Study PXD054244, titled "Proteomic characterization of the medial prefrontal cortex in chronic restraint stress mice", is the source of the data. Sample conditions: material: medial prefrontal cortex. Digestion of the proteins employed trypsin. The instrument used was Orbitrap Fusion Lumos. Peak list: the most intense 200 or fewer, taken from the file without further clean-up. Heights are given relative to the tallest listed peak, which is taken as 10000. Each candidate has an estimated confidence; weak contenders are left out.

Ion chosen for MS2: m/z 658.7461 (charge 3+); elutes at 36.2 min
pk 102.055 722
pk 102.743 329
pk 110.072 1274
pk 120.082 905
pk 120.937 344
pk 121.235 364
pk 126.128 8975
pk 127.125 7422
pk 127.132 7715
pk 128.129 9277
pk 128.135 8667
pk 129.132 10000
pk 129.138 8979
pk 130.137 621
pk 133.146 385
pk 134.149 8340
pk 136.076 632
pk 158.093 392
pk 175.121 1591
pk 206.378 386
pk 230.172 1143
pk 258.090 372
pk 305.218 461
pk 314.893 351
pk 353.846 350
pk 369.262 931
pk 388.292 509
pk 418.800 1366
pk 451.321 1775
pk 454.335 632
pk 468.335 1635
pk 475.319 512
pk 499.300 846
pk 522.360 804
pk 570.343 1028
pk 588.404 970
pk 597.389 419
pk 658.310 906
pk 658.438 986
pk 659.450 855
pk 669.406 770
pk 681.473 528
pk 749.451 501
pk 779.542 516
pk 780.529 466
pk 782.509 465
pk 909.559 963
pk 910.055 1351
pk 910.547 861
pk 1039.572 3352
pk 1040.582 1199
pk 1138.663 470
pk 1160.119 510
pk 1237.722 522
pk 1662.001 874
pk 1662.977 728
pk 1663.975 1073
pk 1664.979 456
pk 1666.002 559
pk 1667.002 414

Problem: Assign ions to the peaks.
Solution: 126.128 (reporter), 127.125 (reporter), 127.132 (reporter), 128.129 (reporter), 128.135 (reporter), 129.132 (reporter), 129.138 (reporter), 130.137 (reporter), 133.146 (reporter), 134.149 (reporter), 158.093 (y1-NH3), 175.121 (y1), 305.218 (intact tag), 369.262 (b1^2+), 418.800 (b2^2+), 468.335 (b3^2+), 499.300 (y5), 570.343 (y6), 669.406 (y7), 782.509 (y8), 1039.572 (y10), 1040.582 (y10 13C), 1138.663 (y11), 1237.722 (y12)

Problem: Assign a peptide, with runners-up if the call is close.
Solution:
#1 (+304.21)-K(+304.21)VVPC(+57.02)LVAPVAGR: very high

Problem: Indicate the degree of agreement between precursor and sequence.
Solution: A theoretical m/z of 658.7441 puts the error at +3.0 ppm.